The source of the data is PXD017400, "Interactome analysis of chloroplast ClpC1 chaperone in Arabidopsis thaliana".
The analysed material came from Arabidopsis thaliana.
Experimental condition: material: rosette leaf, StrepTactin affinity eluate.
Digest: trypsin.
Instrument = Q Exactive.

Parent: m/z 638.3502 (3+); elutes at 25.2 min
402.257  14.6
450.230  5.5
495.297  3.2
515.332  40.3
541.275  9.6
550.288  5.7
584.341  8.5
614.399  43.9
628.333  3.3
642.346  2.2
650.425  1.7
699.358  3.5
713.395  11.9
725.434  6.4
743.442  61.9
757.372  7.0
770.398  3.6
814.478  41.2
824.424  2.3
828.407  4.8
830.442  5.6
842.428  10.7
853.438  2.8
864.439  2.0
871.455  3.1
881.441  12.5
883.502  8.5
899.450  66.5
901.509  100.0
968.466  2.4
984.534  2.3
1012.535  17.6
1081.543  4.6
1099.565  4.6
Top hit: AAEKLAEEGISAEVINLR (99%)
Mods: none; Chemical formula: C82H141N23O29; Monoisotopic mass: 1912.0266 Da; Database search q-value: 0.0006; Neutral mass: 1912.029 Da
Assignments:
mz,ion
515.332,y4
614.399,y5
743.442,y6
814.478,y7
901.509,y8
584.341,b6
842.428,b8
899.450,b9
450.230,b9++
1012.535,b10
1099.565,b11
550.288,b11++
725.434,y6-H2O
883.502,y8-H2O
495.297,b5-H2O
824.424,b8-H2O
881.441,b9-H2O
541.275,b11-H2O++
871.455,a9
984.534,a10